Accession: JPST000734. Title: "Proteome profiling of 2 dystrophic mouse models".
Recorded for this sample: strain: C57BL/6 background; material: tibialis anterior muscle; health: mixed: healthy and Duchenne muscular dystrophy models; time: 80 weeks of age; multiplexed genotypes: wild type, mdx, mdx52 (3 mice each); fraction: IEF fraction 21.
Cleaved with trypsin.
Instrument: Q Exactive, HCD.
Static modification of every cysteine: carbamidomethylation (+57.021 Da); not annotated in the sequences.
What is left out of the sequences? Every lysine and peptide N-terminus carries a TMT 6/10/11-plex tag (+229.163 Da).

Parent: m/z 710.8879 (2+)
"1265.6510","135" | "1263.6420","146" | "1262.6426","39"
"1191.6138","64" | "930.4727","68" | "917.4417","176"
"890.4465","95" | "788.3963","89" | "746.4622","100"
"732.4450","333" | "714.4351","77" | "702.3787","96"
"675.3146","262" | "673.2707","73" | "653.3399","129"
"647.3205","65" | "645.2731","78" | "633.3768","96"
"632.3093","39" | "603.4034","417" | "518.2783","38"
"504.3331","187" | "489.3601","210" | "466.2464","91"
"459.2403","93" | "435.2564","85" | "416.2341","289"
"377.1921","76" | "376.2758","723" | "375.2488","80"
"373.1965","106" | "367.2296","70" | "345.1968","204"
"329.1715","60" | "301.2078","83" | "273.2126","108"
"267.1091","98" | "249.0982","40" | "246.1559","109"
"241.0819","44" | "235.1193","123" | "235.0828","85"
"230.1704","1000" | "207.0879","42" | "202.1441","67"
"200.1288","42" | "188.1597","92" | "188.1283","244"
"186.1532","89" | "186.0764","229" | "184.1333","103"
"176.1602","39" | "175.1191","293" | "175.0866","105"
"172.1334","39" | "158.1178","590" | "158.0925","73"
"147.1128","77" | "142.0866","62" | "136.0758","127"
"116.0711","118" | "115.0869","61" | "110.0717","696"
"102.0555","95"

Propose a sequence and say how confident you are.
DNSELEQK [99%]

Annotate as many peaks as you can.
230.1704: intact tag, 376.2758: y1+, 675.3146: b4+, 345.1968: b1+, 504.3331: y2+, 917.4417: b6+, 746.4622: y4+, 702.3787: prec-NH3++, 633.3768: y3+, 102.0555: Imm-E, 459.2403: b2+, 788.3963: b5+, 647.3205: a4+, 518.2783: a3+

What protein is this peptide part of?
DNA repair protein RAD50 (Rad50, P70388), residues 285 to 292.